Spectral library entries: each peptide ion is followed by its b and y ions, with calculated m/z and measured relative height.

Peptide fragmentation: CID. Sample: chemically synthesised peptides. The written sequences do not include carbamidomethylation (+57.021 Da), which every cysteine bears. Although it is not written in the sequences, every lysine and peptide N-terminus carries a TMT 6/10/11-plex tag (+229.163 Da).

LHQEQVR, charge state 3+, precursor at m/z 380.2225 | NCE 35
175.119|26 "y1"
240.660|33 "b2++"
266.148|2 "y4++"
274.187|14 "y2"
304.690|43 "b3++"
330.177|21 "y5++"
343.254|27 "b1"
369.211|45 "b4++"
398.707|6 "y6++"
402.246|32 "y3"
433.240|14 "b5++"
480.313|100 "b2"
482.774|7 "b6++"
531.289|47 "y4"
608.372|2 "b3"
659.347|19 "y5"

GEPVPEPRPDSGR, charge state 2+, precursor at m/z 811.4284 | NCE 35
287.192|2 "b1"
319.172|43 "y3"
392.707|1 "y7++"
416.234|40 "b2"
434.199|1 "y4"
505.754|2 "y9++"
513.287|60 "b3"
531.252|7 "y5"
546.306|4 "b8++"
594.832|6 "b9++"
603.815|17 "y11++"
612.355|28 "b4"
652.346|25 "b10++"
668.336|3 "y12++"
709.408|3 "b5"
724.373|38 "b12++"
784.406|52 "y7"
838.451|100 "b6"
1010.501|7 "y9"
1091.605|11 "b8"
1109.570|61 "y10"
1188.657|10 "b9"
1206.623|23 "y11"
1303.684|74 "b10"
1447.738|4 "b12"

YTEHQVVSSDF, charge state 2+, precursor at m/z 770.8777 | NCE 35
281.113|2 "y2"
368.145|2 "y3"
393.234|1 "b1"
444.724|65 "b5++"
455.177|4 "y4"
494.281|79 "b2"
543.793|55 "b7++"
554.246|8 "y5"
587.309|16 "b8++"
623.324|12 "b3"
630.825|3 "b9++"
653.314|6 "y6"
688.338|100 "b10++"
760.383|11 "b4"
888.441|18 "b5"
918.432|4 "y8"
987.510|30 "b6"
1086.578|19 "b7"

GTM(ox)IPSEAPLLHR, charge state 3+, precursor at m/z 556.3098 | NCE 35
175.119|2 "y1"
312.178|6 "y2"
318.203|22 "y5++"
388.239|2 "b2"
418.243|2 "y7++"
425.262|10 "y3"
510.285|65 "y9++"
535.275|84 "b3"
538.346|8 "y4"
566.827|2 "y10++"
635.399|74 "y5"
648.359|100 "b4"
706.436|18 "y6"
746.905|4 "b12++"
832.444|2 "b6"
835.478|7 "y7"
922.510|7 "y8"
961.486|7 "b7"
1019.563|17 "y9"
1032.523|8 "b8"